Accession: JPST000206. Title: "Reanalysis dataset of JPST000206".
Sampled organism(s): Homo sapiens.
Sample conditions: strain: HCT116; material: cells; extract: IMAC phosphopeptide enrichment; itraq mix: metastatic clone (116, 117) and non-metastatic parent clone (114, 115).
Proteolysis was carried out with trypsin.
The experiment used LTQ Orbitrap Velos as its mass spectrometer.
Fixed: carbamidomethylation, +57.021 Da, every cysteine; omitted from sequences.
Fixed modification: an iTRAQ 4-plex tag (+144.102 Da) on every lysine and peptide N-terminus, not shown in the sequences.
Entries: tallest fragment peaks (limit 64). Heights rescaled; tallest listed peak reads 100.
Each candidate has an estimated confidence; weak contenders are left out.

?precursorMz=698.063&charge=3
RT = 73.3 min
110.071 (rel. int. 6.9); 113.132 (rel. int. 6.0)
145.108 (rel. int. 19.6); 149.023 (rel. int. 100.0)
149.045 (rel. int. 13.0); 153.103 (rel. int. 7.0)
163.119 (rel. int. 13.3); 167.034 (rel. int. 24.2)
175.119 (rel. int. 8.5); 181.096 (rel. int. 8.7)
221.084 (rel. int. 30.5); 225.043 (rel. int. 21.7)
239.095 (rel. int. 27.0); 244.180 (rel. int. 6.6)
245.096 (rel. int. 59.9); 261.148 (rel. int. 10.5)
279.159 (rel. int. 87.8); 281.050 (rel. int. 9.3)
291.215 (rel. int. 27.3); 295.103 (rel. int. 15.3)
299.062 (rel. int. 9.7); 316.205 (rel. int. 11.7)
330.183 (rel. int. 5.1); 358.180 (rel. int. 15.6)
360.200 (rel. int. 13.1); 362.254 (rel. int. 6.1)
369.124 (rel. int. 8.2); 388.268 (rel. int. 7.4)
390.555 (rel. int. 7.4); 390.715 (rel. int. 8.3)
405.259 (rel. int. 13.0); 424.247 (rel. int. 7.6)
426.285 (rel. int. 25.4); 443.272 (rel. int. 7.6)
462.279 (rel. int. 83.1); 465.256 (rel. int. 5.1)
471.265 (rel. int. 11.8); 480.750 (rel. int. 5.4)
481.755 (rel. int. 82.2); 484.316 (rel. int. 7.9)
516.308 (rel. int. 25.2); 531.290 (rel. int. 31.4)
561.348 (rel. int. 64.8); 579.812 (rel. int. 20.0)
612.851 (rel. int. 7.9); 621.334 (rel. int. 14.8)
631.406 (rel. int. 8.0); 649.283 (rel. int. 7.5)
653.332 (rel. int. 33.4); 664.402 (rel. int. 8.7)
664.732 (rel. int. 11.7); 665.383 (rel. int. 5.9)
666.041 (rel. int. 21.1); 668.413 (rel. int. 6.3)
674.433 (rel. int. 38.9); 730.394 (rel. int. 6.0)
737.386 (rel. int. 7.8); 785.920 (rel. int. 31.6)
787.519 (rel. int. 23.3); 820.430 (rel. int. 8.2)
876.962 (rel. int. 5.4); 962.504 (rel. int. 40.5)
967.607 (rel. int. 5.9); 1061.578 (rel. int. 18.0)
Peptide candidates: {"VKDTDDVPM(ox)ILVGNK": "99%"}
Theoretical neutral mass: 2091.1611 Da
Intensity explained: 50%
Backbone bonds with an ion: 12 of 14
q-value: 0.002
Measured neutral mass: 2091.167 Da
Peak assignments:
145.11	whole tag
244.18	b1
245.10	int PM(ox)
291.22	y1
316.21	b3^2+
358.18	int PM(ox)I
405.26	y2
424.25	b5^2+
462.28	y3
471.27	int PM(ox)IL
481.76	b6^2+
516.31	y8^2+
531.29	b7^2+
561.35	y4
579.81	b8^2+
631.41	b3
653.33	b9^2+
674.43	y5
787.52	y6
962.50	b6
967.61	y8-64
1061.58	b7